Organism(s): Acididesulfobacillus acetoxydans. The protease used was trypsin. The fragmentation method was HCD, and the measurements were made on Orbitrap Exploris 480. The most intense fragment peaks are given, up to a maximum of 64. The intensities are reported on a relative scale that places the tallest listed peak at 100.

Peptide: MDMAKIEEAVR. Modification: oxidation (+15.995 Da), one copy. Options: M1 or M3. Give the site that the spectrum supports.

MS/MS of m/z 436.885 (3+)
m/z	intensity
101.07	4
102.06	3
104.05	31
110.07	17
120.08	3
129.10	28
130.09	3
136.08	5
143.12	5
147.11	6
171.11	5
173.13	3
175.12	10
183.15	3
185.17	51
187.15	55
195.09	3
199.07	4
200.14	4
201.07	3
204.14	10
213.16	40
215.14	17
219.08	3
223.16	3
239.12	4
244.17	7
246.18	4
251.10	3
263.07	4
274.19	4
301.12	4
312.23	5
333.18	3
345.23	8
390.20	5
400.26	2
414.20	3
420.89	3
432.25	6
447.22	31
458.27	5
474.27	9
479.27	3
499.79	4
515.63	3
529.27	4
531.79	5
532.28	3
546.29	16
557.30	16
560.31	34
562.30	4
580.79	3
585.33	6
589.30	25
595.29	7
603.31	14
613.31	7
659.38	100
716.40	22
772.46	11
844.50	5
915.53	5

The observation of y9²⁺ at 531.79 and y10²⁺ at 589.30 is consistent with M3 and inconsistent with M1. The site is M3, and the peptide is written MDM[Oxidation]AKIEEAVR.

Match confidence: secure
Peak labels:
- 175.12: y1
- 274.19: y2
- 345.23: y3
- 474.27: y4
- 603.31: y5
- 716.40: y6
- 844.50: y7
- 915.53: y8
- 458.27: y8²⁺
- 531.79: y9²⁺
- 589.30: y10²⁺
- 499.79: y9-CH4SO²⁺
- 557.30: y10-CH4SO²⁺
- 580.79: y10-NH3²⁺
- 219.08: a2
- 102.06: immonium E
- 104.05: immonium M
Probable co-eluting peptide: VLVIGGEGK (2+), giving y1 147.11, y2 204.14, b2 213.16, b3 312.23, y4 390.20, y5 447.22, y6 560.31, y7 659.38